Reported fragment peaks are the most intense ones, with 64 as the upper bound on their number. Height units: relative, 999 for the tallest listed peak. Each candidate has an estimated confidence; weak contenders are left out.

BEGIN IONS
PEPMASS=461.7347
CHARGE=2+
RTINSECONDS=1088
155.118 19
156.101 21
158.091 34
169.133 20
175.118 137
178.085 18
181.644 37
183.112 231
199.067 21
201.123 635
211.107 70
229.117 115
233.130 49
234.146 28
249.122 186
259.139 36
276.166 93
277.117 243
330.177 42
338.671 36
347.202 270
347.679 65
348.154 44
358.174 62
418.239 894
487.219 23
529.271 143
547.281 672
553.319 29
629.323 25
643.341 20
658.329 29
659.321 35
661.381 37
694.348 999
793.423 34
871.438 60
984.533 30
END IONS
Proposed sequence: EVFEAATR
Posterior probability: 99%
Formula: C40H63N11O14; Calculated monoisotopic mass: 921.4556 Da; Cleavages seen: 7 of 7; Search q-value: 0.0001; Protein match: GTP-binding protein RHO1 (RHO1, P06780); Residues: 174-181; Organism: Saccharomyces cerevisiae; Observed mass: 921.455 Da; Order not shown by the fragments: none
Peak identities: 175.118 y1, 276.166 y2, 347.202 y3, 418.239 y4, 547.281 y5, 694.348 y6, 347.679 y6(2+), 793.423 y7, 229.117 b2, 158.091 y1-NH3, 259.139 y2-NH3, 330.177 y3-NH3, 529.271 y5-H2O, 338.671 y6-H2O(2+), 211.107 b2-H2O, 358.174 b3-H2O, 487.219 b4-H2O, 201.123 a2, 249.122 int FE-CO, 277.117 int FE, 348.154 int FEA

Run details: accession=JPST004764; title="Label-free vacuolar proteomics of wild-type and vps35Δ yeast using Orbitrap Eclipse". Species: Saccharomyces cerevisiae. The study asks which proteins, especially retromer cargoes, accumulate in the vacuole when the retromer subunit Vps35 is missing. Vacuoles were isolated from wild-type and vps35 deletion budding yeast grown to stationary phase and compared by label-free proteomics. The digesting enzyme was trypsin. The instrument in this experiment was Orbitrap Eclipse; ions were fragmented by HCD.